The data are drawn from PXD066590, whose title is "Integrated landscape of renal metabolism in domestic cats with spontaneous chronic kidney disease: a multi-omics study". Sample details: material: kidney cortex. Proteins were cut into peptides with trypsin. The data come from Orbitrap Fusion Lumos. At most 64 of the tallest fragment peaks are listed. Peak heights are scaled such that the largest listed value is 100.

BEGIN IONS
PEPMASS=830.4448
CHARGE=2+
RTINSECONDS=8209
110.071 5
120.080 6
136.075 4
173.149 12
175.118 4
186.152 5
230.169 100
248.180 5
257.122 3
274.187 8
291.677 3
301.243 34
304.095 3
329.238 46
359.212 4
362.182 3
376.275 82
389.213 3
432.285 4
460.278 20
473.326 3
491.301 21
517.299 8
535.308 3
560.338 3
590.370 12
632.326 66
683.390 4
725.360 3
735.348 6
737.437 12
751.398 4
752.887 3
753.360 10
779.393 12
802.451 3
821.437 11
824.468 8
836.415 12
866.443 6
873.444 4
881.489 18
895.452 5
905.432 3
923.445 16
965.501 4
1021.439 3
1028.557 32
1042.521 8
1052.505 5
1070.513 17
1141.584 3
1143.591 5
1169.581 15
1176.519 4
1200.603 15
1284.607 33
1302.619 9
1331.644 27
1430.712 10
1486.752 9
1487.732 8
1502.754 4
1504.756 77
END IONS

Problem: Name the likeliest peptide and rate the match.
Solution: (tmt)-VMGDFGSFVDK(tmt), secure, 99%

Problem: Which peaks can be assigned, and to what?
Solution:
230.169 → intact tag
376.275 → y1+
632.326 → b4+
329.238 → b1+
301.243 → a1+
1284.607 → b10+
1028.557 → y7+
1331.644 → y10+
491.301 → y2+
460.278 → b2+
881.489 → y6+
1070.513 → b8+
923.445 → b7+
1200.603 → y9+
1169.581 → b9+
737.437 → y4+
836.415 → b6+
590.370 → y3+
779.393 → b5+
821.437 → precursor-H2O++
824.468 → y5+
517.299 → b3+
1042.521 → a8+
120.080 → imm F
895.452 → a7+
1052.505 → b8-H2O+
1143.591 → y8+
432.285 → a2+
751.398 → a5+
905.432 → b7-H2O+
1141.584 → a9+
304.095 → internal MGD

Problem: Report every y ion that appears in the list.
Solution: y1, y2, y3, y4, y5, y6, y7, y8, y9 and y10.